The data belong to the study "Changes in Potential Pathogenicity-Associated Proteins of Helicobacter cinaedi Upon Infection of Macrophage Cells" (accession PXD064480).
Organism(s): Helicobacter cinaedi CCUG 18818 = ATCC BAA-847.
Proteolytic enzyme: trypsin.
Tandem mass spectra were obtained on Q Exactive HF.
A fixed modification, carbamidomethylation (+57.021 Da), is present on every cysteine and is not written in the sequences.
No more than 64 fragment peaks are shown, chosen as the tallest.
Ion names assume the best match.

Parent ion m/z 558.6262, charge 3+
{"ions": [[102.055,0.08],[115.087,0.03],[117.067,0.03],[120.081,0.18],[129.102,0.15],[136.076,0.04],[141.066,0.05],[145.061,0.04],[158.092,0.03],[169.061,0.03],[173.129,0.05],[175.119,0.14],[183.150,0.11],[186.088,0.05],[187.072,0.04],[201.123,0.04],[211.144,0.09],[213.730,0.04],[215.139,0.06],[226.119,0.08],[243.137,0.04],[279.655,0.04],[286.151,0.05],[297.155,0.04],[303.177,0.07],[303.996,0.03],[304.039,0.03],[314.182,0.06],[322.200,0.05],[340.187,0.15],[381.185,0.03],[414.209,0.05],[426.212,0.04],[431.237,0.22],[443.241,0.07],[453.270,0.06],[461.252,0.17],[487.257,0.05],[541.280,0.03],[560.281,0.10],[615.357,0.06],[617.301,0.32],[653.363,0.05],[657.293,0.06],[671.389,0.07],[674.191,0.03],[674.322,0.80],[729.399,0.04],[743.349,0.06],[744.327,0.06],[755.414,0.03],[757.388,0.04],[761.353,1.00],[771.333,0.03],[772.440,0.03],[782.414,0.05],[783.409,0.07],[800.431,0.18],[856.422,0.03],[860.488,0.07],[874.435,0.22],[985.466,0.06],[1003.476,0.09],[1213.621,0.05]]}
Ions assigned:
175.119	y1
303.177	y2
431.237	y3
560.281	y4
617.301	y5
674.322	y6
761.353	y7
381.185	y7++
874.435	y8
1003.476	y9
1213.621	y11
186.088	b2
314.182	b3
461.252	b4
279.655	b5++
671.389	b6
800.431	b7
286.151	y2-NH3
414.209	y3-NH3
657.293	y6-NH3
743.349	y7-H2O
744.327	y7-NH3
856.422	y8-H2O
985.466	y9-H2O
169.061	b2-NH3
297.155	b3-NH3
443.241	b4-H2O
541.280	b5-NH3
782.414	b7-H2O
783.409	b7-NH3
158.092	a2
772.440	a7
117.067	internal SG-CO
145.061	internal SG
173.129	internal LS-CO
183.150	internal PL-CO
187.072	internal GE
201.123	internal LS
211.144	internal PL
340.187	internal PLE
453.270	internal PLEL
487.257	internal FPLE
102.055	E immonium
120.081	F immonium
Putative IDs:
- ANKFPLELSGGEQQR [0.99]
Modifications: none
Formula: C72H116N22O24
Calculated mass: 1672.8533 Da
Mass error: +2.1 ppm
Matched intensity: 84%
Bonds covered: 13 of 14
Protein's organism: Helicobacter cinaedi
Measured neutral mass: 1672.857 Da